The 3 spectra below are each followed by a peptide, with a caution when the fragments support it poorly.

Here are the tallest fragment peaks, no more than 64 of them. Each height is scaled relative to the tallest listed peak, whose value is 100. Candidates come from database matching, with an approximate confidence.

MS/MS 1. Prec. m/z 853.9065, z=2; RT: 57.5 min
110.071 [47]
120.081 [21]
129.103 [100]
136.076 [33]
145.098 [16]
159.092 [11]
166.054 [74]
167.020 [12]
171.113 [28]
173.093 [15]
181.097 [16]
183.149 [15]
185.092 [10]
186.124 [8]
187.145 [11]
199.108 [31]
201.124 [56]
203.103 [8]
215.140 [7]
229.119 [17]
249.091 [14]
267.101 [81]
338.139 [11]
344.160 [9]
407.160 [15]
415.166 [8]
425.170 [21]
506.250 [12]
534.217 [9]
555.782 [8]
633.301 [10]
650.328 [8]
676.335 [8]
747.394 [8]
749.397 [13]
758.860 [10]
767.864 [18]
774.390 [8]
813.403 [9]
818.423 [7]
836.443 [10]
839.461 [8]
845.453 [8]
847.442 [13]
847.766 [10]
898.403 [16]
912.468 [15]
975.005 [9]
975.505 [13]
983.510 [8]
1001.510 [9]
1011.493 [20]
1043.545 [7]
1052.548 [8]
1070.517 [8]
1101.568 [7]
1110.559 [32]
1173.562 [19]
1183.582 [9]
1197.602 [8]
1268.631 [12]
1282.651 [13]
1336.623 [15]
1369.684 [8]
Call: ATPTYGDLNHLVSATM(ox)
Confidence in the match: 0.99
Lower-ranked matches: none close
Mass error: +0.2 ppm | Intensity explained: 56% | Measured neutral mass: 1705.798 Da
Matched peaks:
| m/z | ion |
|---|---|
| 110.071 | Imm-H |
| 136.076 | Imm-Y |
| 145.098 | a2 |
| 166.054 | y1 |
| 171.113 | int(TP-CO) |
| 173.093 | b2 |
| 181.097 | int(TP-H2O) |
| 199.108 | int(TP) |
| 201.124 | int(DL-CO) |
| 203.103 | y2-CH4SO |
| 229.119 | int(DL) |
| 249.091 | y2-H2O |
| 267.101 | y2 |
| 338.139 | y3 |
| 407.160 | y4-H2O |
| 425.170 | y4 |
| 534.217 | int(PTYGD) |
| 676.335 | b13-H2O++ |
| 758.860 | y14-H2O++ |
| 767.864 | y14++ |
| 774.390 | y7 |
| 983.510 | y9-H2O |
| 1001.510 | y9 |
| 1173.562 | y11 |
| 1183.582 | b11 |
| 1282.651 | b12 |
| 1336.623 | y12 |
| 1369.684 | b13 |

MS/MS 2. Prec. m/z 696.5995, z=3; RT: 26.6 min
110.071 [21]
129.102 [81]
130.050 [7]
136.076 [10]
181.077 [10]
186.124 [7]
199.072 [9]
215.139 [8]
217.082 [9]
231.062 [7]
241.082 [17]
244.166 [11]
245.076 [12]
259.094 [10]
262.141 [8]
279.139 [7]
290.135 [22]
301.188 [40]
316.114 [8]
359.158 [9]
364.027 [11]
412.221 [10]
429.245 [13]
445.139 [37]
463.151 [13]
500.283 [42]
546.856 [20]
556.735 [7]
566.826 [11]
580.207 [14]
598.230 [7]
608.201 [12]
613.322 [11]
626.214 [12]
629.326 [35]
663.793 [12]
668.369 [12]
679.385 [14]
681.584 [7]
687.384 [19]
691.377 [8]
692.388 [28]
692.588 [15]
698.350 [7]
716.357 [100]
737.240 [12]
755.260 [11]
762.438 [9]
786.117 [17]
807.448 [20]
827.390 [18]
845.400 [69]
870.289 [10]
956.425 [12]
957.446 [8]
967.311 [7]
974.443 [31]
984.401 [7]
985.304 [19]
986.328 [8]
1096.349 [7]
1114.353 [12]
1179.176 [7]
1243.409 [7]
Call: EGEM(ox)YEDDEEESEAQGPK
Confidence in the match: 0.98
Lower-ranked matches: none close
Mass error: -1.5 ppm | Intensity explained: 64% | Measured neutral mass: 2086.777 Da
Matched peaks:
| m/z | ion |
|---|---|
| 129.102 | y1-H2O |
| 136.076 | Imm-Y |
| 199.072 | int(ES-H2O) |
| 217.082 | int(ES) |
| 231.062 | int(DD) |
| 241.082 | int(EE-H2O) |
| 244.166 | y2 |
| 245.076 | int(ED) |
| 259.094 | int(EE) |
| 301.188 | y3 |
| 316.114 | b3 |
| 412.221 | y4-NH3 |
| 429.245 | y4 |
| 445.139 | b4-H2O |
| 463.151 | b4 |
| 500.283 | y5 |
| 608.201 | b5-H2O |
| 626.214 | b5 |
| 629.326 | y6 |
| 698.350 | y7-H2O |
| 716.357 | y7 |
| 737.240 | b6-H2O |
| 755.260 | b6 |
| 827.390 | y8-H2O |
| 845.400 | y8 |
| 870.289 | b7 |
| 956.425 | y9-H2O |
| 974.443 | y9 |
| 985.304 | b8 |
| 1096.349 | b9-H2O |
| 1114.353 | b9 |

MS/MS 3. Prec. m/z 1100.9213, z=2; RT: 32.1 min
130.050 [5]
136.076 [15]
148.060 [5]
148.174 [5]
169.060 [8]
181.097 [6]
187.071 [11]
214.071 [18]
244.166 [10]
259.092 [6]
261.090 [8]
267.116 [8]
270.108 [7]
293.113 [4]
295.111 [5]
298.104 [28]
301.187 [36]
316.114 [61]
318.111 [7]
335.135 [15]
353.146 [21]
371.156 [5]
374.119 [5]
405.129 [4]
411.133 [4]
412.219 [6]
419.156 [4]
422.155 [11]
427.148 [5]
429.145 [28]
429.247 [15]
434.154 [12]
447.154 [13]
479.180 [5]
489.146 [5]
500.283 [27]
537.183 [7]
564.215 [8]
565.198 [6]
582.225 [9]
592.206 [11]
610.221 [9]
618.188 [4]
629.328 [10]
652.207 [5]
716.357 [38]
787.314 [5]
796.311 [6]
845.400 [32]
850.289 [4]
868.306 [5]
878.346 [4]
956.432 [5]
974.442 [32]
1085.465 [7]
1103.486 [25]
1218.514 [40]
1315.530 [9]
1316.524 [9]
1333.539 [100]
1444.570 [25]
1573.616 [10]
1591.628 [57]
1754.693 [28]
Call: EEGMEYEDDEEESEAQGPK
Confidence in the match: 0.40
Lower-ranked matches: EEGEMYEDDEEESEAQGPK [0.30]
Measured neutral mass: 2199.828 Da
Matched peaks for the first candidate:
| m/z | ion |
|---|---|
| 136.076 | Imm-Y |
| 169.060 | int(EG-H2O) |
| 187.071 | int(EG) |
| 244.166 | y2 |
| 259.092 | b2 |
| 261.090 | int(ME) |
| 293.113 | int(EY) |
| 298.104 | b3-H2O |
| 301.187 | y3 |
| 316.114 | b3 |
| 318.111 | int(EGM) |
| 374.119 | int(DEE) |
| 412.219 | y4-NH3 |
| 419.156 | a4 |
| 422.155 | int(EYE) |
| 429.145 | b4-H2O |
| 429.247 | y4 |
| 447.154 | b4 |
| 489.146 | int(EDDE) |
| 500.283 | y5 |
| 537.183 | int(EYED) |
| 629.328 | y6 |
| 716.357 | y7 |
| 845.400 | y8 |
| 850.289 | b7-H2O |
| 868.306 | b7 |
| 956.432 | y9-H2O |
| 974.442 | y9 |
| 1085.465 | y10-H2O |
| 1103.486 | y10 |
| 1218.514 | y11 |
| 1315.530 | y12-H2O |
| 1316.524 | y12-NH3 |
| 1333.539 | y12 |
| 1444.570 | y13-H2O |
| 1754.693 | y15 |

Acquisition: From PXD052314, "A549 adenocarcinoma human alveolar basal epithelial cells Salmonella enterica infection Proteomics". Species listed for the study: Escherichia coli and Homo sapiens. The study asks whether proteasome-derived peptides act as antimicrobial defense peptides and how proteasome composition changes during bacterial infection. A549 lung epithelial cells were infected with Salmonella enterica for 1 or 4 hours in triplicate and analysed by whole-cell shotgun proteomics, peptidomics of proteasome-derived peptides (MAPP) and proteasome pull-down proteomics. Recorded for this sample: strain: A549; material: cells. A protease was not used on the sample before the peptides were measured. Instrument: Orbitrap Exploris 480 (fragmentation by HCD).